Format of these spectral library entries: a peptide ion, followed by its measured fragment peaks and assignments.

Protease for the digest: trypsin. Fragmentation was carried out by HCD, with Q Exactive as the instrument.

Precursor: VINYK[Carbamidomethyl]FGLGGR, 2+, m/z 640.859
101.071   77, 102.055   60, 110.071   241, 112.087   41 [Imm-R-NH3], 115.087   39, 120.081   604 [Imm-F], 129.102   230, 130.086   94,
133.043   38, 136.076   223 [Imm-Y], 141.066   37, 141.102   132, 143.118   89 [int GL-CO], 147.113   121, 157.133   37, 158.092   71 [y1-NH3],
159.076   42, 169.060   41, 169.097   136, 171.113   61 [int GL], 175.119   285 [y1], 185.165   999 [a2], 186.087   72, 186.123   250,
187.071   49, 201.123   38, 211.144   37, 213.159   400 [b2], 228.134   134 [int IN], 232.140   43 [y2], 233.164   369, 250.118   220,
261.159   129, 272.135   45 [y3-NH3], 274.187   117, 289.161   175 [y3], 327.202   324 [b3], 332.160   97, 349.186   48 [int YK[Carbamidomethyl]], 396.229   122 [y7(2+)],
402.246   51 [y4], 403.229   70, 429.176   63, 446.203   51, 459.266   443 [y5], 462.270   39, 477.761   127 [y8(2+)], 482.752   58,
512.271   42, 518.256   88, 526.269   61 [y9-NH3(2+)], 527.234   35, 534.782   327 [y9(2+)], 591.325   178 [y10(2+)], 606.335   796 [y6], 618.348   36,
674.346   137, 791.451   398 [y7], 793.364   108, 834.375   153, 954.514   282 [y8], 1019.456   245, 1051.532   89 [y9-NH3], 1068.557   648 [y9]
Probability correct: 90%

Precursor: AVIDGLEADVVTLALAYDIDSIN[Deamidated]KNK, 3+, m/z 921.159
197.128   133 [int TL-H2O], 201.123   210 [int VT], 215.139   120 [int TL], 229.118   321 [int ID], 239.175   211, 244.092   149, 244.129   135 [y2-NH3], 258.144   161,
261.155   232 [y2], 284.196   194 [b3], 286.139   999 [int IDG], 298.103   146 [int EAD-H2O], 300.155   155 [int GLE], 316.113   203 [int EAD], 343.161   202, 344.197   145,
353.218   220, 357.176   378, 369.176   149, 371.227   177 [a4], 385.207   127 [int VIDG], 387.187   143, 389.250   308 [y3], 397.171   147,
399.151   126, 399.223   171 [b4], 415.182   423 [int DGLE], 416.260   188, 431.228   191, 443.265   186, 456.245   275 [b5], 468.245   180,
486.219   260, 486.257   125, 504.277   409 [y4], 581.330   121, 585.287   183, 601.244   188, 616.342   198, 700.310   227,
704.393   480 [y6], 729.425   157, 794.387   318, 800.465   209, 819.420   290 [y7], 932.503   323 [y8], 959.544   120, 1047.532   360 [y9],
1097.068   126 [y20(2+)], 1182.619   130, 1210.594   667 [y10], 1240.134   168, 1281.631   850 [y11], 1394.715   619 [y12], 1465.752   781 [y13], 1523.767   204,
1524.772   238, 1578.835   322 [y14], 1587.765   195, 1588.770   308, 1679.884   571 [y15], 1680.886   692 [y15 isotope], 1778.952   284 [y16], 1779.956   356 [y16 isotope]
Probability correct: 98%